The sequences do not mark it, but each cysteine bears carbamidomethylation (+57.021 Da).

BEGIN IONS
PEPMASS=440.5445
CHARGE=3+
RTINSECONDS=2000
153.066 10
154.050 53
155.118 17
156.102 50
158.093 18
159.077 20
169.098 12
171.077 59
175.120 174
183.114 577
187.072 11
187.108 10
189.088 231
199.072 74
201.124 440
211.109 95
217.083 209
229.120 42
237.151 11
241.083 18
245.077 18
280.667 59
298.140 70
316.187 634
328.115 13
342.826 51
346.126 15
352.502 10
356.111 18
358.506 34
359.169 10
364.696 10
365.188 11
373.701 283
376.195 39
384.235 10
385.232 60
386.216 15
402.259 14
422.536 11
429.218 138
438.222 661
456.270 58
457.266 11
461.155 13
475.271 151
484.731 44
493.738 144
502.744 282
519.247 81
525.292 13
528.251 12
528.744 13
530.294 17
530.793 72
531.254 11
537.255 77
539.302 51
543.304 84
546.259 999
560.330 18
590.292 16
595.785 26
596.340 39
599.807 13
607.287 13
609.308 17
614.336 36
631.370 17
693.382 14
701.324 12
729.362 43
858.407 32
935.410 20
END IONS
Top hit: EVSEEDASAARR
Posterior probability: 0.99
Other possibilities: none
Modified residues: none
Matched intensity: 76%
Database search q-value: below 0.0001
Assigned peaks:
| m/z | ion |
|---|---|
| 158.093 | y1-NH3+ |
| 159.077 | internal AS |
| 169.098 | internal VS-H2O |
| 175.120 | y1+ |
| 187.072 | internal DA |
| 187.108 | internal VS |
| 189.088 | internal SE-CO |
| 199.072 | internal SE-H2O |
| 201.124 | a2+ |
| 211.109 | b2-H2O+ |
| 217.083 | internal SE |
| 229.120 | b2+ |
| 237.151 | y4++ |
| 245.077 | internal ED |
| 280.667 | y5++ |
| 298.140 | b3-H2O+ |
| 316.187 | y6++ |
| 328.115 | internal SEE-H2O |
| 346.126 | internal SEE |
| 364.696 | y7-H2O++ |
| 365.188 | y7-NH3++ |
| 373.701 | y7++ |
| 385.232 | y3-NH3+ |
| 386.216 | internal SAAR |
| 402.259 | y3+ |
| 429.218 | y8-H2O++ |
| 438.222 | y8++ |
| 456.270 | y4-NH3+ |
| 461.155 | internal SEED |
| 493.738 | y9-H2O++ |
| 502.744 | y9++ |
| 537.255 | y10-H2O++ |
| 543.304 | y5-NH3+ |
| 546.259 | y10++ |
| 560.330 | y5+ |
| 614.336 | y6-NH3+ |
| 631.370 | y6+ |
| 729.362 | y7-NH3+ |
| 858.407 | y8-NH3+ |

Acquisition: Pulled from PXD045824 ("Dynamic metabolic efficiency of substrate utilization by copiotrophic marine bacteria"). Organisms in this study: Alteromonas macleodii and Ruegeria pomeroyi DSS-3. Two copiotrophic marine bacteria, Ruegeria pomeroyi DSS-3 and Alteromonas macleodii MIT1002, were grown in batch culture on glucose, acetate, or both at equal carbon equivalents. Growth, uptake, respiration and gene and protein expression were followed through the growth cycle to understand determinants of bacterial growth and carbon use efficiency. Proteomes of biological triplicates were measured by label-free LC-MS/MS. Sample conditions: strain: DSS-3; material: cells; medium: acetate. Protein digestion was performed with trypsin. These spectra were measured on Orbitrap Fusion.